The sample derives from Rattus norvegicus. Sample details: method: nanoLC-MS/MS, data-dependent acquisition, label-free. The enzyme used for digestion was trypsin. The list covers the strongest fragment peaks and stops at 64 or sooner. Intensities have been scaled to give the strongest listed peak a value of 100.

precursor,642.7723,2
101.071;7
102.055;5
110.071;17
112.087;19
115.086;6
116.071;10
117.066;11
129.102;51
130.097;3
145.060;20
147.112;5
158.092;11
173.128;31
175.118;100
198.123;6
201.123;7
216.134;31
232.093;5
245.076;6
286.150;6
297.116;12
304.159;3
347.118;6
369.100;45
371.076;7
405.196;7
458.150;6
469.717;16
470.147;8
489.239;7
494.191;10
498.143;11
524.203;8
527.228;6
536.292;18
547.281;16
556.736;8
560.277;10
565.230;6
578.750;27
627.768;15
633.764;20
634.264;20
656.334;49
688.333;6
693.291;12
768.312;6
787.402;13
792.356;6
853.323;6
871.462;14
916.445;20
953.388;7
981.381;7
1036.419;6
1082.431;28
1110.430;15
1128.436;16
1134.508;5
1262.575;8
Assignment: SGSDEVQAGQER plus a sodium ion in place of a proton (+21.982 Da), site not determined
Posterior probability: 90%
Protein: Complement C3 (C3, P01026) | Position in protein: 1571-1582
Explained peaks:
175.118 y(1)
304.159 y(2)
489.239 y(4)
560.277 y(5)
688.333 y(6)
787.402 y(7)
916.445 y(8)
527.228 y(9)(2+)
145.060 b(2)
232.093 b(3)
369.100 b(4)
498.143 b(5)
853.323 b(9)
981.381 b(10)
1110.430 b(11)
158.092 y(1)-17
286.150 y(2)-18
1036.419 y(9)-17
117.066 a(2)
470.147 a(5)
953.388 a(10)
1082.431 a(11)
633.764 precursor-18(2+)
634.264 precursor-17(2+)
101.071 immonium Q
102.055 immonium E
112.087 immonium R-17